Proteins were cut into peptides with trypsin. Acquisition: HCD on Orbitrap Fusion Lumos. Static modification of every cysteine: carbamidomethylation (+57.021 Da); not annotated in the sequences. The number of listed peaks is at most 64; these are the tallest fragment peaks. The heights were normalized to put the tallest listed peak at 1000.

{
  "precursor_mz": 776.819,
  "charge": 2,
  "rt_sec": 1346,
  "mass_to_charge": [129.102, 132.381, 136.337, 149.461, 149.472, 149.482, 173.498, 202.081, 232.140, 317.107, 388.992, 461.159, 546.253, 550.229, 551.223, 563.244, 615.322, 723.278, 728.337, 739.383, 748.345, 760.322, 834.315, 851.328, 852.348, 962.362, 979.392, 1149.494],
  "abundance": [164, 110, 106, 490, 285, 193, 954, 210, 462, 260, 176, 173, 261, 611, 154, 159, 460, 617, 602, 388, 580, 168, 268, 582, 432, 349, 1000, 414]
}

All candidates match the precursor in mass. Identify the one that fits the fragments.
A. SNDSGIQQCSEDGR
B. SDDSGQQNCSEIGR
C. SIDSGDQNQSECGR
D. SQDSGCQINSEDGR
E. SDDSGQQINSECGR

A - SNDSGIQQCSEDGR. Tally of matched b and y ions: 9 for A, 2 for B, 1 for C, 2 for D and 2 for E.

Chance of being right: 0.99
Annotation: b2 (202.08), y2 (232.14), b3 (317.11), b5 (461.16), y5 (563.24), y6 (723.28), y7-NH3 (834.32), y7 (851.33), y8-NH3 (962.36), y8 (979.39), y10 (1149.49)